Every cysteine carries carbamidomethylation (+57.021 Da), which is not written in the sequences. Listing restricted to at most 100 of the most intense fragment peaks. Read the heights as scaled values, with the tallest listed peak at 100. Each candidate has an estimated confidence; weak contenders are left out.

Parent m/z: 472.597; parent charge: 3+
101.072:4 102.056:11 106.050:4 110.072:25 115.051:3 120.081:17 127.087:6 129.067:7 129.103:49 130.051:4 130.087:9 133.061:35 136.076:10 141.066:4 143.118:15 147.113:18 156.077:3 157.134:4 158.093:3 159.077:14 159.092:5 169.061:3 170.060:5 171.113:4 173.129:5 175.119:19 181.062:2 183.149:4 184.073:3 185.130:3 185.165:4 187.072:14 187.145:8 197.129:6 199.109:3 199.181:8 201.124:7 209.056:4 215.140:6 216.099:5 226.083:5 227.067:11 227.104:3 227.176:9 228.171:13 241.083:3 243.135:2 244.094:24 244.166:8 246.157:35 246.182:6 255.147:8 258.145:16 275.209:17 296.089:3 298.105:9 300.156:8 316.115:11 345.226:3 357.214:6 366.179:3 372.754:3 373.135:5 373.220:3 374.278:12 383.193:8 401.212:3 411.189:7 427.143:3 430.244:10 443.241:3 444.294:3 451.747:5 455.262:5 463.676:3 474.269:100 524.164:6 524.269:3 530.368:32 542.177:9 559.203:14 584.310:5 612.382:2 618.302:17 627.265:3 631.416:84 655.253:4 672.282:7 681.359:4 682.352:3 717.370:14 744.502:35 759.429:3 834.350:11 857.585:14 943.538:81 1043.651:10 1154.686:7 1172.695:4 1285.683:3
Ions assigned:
- y_1, 147.11
- y_2, 275.21
- y_3, 374.28
- y_5, 530.37
- y_6, 631.42
- y_7, 744.50
- y_7++, 372.75
- y_8, 857.59
- y_10, 1043.65
- y_11, 1172.70
- b_2, 244.09
- b_3, 373.14
- b_5, 559.20
- b_6, 672.28
- y_1-H2O, 129.10
- y_1-NH3, 130.09
- y_11-H2O, 1154.69
- b_2-H2O, 226.08
- b_2-NH3, 227.07
- b_5-NH3, 542.18
- b_6-NH3, 655.25
- a_2, 216.10
- int. TGV, 258.15
- int. EGE-H2O, 298.11
- int. GEI, 300.16
- int. EGE, 316.12
- int. TGVV, 357.21
- immonium Q, 101.07
- immonium E, 102.06
Sequence: DQEGEIITGVVKK 0.99
Modified residues: none
Chemical formula: C61H106N16O22
Explained intensity: 40%
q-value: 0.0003
Observed mass: 1414.769 Da
Order taken from the database: D1-Q2, G4-E5, G9-V10

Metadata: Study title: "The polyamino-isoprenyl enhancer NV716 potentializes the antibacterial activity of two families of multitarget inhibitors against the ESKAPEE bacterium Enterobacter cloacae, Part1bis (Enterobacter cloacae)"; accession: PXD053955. Species of origin: Enterobacter cloacae. Sample conditions: strain: ATCC 23355; material: cell lysate; extract: streptavidin enrichment of click-labelled proteins. Proteolysis: trypsin. The instrument in this experiment was Q Exactive Plus. Processing: isotope clusters collapsed and converted to charge 1; other peaks left as measured.